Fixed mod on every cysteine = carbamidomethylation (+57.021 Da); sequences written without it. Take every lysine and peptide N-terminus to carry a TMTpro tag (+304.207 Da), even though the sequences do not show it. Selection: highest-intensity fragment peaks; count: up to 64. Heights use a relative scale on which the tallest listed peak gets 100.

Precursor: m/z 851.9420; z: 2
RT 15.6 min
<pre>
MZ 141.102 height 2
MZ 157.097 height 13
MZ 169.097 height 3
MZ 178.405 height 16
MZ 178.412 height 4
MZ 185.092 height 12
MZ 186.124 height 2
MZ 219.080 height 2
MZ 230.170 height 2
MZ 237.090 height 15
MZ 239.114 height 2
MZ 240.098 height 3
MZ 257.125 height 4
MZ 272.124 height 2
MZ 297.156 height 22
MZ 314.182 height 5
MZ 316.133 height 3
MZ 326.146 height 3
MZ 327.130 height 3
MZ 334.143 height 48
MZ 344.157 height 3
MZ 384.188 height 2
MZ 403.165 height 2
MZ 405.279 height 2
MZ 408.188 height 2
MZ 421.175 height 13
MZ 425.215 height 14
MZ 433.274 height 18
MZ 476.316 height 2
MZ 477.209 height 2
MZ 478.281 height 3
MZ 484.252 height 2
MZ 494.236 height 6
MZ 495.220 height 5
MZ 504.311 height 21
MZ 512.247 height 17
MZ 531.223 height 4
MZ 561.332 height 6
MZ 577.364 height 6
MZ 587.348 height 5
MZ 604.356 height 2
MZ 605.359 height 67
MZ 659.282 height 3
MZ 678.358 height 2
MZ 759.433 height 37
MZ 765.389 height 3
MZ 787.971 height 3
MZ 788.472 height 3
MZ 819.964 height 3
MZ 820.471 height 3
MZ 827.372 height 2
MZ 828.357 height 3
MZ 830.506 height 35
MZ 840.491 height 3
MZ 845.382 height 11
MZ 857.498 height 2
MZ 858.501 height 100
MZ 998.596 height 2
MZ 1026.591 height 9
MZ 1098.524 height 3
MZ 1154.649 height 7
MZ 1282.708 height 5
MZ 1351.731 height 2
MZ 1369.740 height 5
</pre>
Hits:
1) QATPGVPAQQSPSM	0.99
Mods: only the fixed ones | Elemental formula: C66[13C]7H120N18[15N]2O24S | Precursor mass error: +0.8 ppm | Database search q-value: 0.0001 | Species: Homo sapiens
Fragment matches:
858.501 b6+
605.359 b3+
334.143 y3+
759.433 b5+
830.506 a6+
297.156 int. PAQ
504.311 b2+
433.274 b1+
512.247 int. PAQQS
237.090 y2+
425.215 int. PAQQ
157.097 int. GV
421.175 y4+
185.092 int. SP
845.382 y8+
1026.591 b8+
1154.649 b9+
577.364 a3+
1282.708 b10+
587.348 b3-H2O+
1369.740 b11+
257.125 int. QQ
531.223 y5-H2O+
840.491 b6-H2O+
326.146 int. QQS-H2O
316.133 y3-H2O+
169.097 int. PA
1098.524 y11+
828.357 y8-NH3+
659.282 y6-H2O+
344.157 int. QQS
141.102 int. PA-CO
476.316 a2+
219.080 y2-H2O+
405.279 a1+
827.372 y8-H2O+
403.165 y4-H2O+
1351.731 b11-H2O+
998.596 a8+
272.124 int. SPS

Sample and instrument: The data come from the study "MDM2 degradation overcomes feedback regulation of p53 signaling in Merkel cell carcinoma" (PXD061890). Sample species: Homo sapiens. The protein sample was treated with trypsin for digestion. Mass spectrometer: Orbitrap Fusion Lumos. Fragmentation method: HCD.